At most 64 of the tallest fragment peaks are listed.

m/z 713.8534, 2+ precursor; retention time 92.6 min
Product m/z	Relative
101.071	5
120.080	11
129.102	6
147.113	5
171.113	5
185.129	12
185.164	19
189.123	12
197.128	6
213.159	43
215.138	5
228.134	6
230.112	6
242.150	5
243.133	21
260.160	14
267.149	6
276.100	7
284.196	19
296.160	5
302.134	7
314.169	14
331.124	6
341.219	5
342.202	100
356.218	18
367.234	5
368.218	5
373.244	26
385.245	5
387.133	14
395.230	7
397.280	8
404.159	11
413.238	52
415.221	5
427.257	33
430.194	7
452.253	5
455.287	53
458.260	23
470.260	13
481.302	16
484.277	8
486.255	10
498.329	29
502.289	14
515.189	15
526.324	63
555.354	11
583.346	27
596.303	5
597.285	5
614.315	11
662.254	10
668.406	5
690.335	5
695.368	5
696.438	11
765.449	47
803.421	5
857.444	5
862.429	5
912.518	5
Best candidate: (-17.03)-QADVNLLVANAC(+57.02)R, 0.60
Observed mass: 1425.692 Da
Peaks accounted for: [(690.34, "y6"), (803.42, "y7"), (614.32, "y11-17^2"), (101.07, "imm. Q")]

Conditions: Proteins were digested with trypsin. Measured on Orbitrap Exploris 480 (HCD).